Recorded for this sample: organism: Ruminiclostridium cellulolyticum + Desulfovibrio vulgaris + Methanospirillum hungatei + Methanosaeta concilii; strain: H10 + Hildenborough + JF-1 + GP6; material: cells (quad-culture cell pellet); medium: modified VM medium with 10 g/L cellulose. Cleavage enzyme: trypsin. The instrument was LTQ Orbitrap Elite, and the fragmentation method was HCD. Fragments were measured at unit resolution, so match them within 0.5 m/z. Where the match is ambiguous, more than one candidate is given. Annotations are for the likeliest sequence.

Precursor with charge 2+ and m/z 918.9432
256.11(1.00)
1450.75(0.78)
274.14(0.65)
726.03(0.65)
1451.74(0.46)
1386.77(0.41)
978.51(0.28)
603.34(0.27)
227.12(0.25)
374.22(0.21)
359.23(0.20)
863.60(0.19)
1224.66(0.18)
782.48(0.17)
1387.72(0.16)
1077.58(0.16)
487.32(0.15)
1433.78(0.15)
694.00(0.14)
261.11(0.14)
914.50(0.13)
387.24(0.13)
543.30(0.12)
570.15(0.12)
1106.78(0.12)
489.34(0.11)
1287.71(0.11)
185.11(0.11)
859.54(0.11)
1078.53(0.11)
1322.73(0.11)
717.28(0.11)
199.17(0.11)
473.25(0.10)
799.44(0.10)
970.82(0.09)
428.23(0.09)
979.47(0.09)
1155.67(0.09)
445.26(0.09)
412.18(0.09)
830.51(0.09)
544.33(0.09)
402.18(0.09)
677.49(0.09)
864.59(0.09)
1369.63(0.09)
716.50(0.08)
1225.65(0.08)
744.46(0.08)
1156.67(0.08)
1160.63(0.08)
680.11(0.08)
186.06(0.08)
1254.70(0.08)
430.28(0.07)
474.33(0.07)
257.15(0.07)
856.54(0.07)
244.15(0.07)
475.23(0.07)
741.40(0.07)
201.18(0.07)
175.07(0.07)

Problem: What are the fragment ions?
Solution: 256.11 b3-H2O, 1450.75 y13, 274.14 b3, 726.03 y13++, 1451.74 y13 M+1, 978.51 y9, 603.34 y6, 359.23 a4, 863.60 y8, 1224.66 y11, 782.48 y14++, 1077.58 y10, 1433.78 y13-NH3, 261.11 y3, 387.24 b4, 489.34 y5, 859.54 b8, 1078.53 y10 M+1, 979.47 y9 M+1, 677.49 y12++, 864.59 y8 M+1, 716.50 y7, 1225.65 y11 M+1, 244.15 y3-NH3, 175.07 b2

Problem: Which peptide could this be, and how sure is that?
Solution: SSVIPEFVDM(ox)INNNGGK
P(correct): 0.99

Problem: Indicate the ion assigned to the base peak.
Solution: The m/z 256.11 peak is b3-H2O, meaning the first 3 residues (SSV), charge 1+ after loss of water.